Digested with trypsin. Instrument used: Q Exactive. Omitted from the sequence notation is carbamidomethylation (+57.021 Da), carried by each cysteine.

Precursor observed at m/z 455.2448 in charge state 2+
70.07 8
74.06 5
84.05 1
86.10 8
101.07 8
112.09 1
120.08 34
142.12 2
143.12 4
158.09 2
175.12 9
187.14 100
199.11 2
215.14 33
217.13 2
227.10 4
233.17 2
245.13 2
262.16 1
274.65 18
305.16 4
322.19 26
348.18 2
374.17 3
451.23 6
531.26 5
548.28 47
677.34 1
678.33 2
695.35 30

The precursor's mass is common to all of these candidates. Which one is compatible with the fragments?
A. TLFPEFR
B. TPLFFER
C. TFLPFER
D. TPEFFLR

It is A, TLFPEFR.

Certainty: 99%
Peak labels: 175.12 [y1], 322.19 [y2], 451.23 [y3], 548.28 [y4], 274.65 [y4(2+)], 695.35 [y5], 348.18 [y5(2+)], 215.14 [b2], 158.09 [y1-17], 305.16 [y2-17], 531.26 [y4-17], 677.34 [y5-18], 678.33 [y5-17], 74.06 [a1], 187.14 [a2], 199.11 [int. PE-28], 217.13 [int. FP-28], 227.10 [int. PE], 245.13 [int. FP], 374.17 [int. FPE], 70.07 [Imm-P], 84.05 [Imm-E-18], 86.10 [Imm-L/I], 112.09 [Imm-R-17], 120.08 [Imm-F]